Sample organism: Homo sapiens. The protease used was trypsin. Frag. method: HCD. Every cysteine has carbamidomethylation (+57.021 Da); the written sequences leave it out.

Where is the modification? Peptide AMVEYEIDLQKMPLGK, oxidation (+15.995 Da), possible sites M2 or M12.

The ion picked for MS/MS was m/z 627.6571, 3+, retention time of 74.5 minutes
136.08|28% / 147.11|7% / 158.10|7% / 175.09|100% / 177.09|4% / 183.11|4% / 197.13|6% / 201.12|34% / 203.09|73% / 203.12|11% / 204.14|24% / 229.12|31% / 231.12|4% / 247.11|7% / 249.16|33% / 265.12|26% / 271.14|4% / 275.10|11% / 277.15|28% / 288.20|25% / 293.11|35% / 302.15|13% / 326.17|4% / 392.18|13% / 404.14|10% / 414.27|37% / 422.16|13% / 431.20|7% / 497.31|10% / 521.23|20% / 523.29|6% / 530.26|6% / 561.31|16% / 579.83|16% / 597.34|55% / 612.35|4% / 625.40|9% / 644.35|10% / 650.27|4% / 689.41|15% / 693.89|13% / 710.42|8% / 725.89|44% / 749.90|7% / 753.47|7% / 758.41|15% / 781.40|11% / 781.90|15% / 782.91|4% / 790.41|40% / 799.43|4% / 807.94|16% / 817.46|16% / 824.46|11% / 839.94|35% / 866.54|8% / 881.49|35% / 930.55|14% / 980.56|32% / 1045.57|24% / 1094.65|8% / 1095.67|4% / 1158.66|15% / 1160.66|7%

Ion(s) b2 at 203.09, y12^2 at 725.89 and y13^2 at 790.41: match for M12, no match for M2. Localized to M12: AMVEYEIDLQKM[+15.9949]PLGK.

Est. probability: 99%
Fragment assignments:
147.11: y1
204.14: y2
414.27: y4
561.31: y5
689.41: y6
817.46: y7
930.55: y8
1045.57: y9
523.29: y9^2
1158.66: y10
579.83: y10^2
644.35: y11^2
725.89: y12^2
790.41: y13^2
839.94: y14^2
203.09: b2
302.15: b3
431.20: b4
497.31: y5-64
625.40: y6-64
753.47: y7-64
1094.65: y10-64
612.35: y11-64^2
693.89: y12-64^2
758.41: y13-64^2
781.40: y13-18^2
781.90: y13-17^2
175.09: a2
201.12: VE-28 internal
203.12: MV-28 internal
229.12: VE internal
231.12: MV internal
265.12: EY-28 internal
275.10: EY-18 internal
293.11: EY internal
392.18: VEY internal
404.14: EYE-18 internal
422.16: EYE internal
521.23: VEYE internal
136.08: imm. Y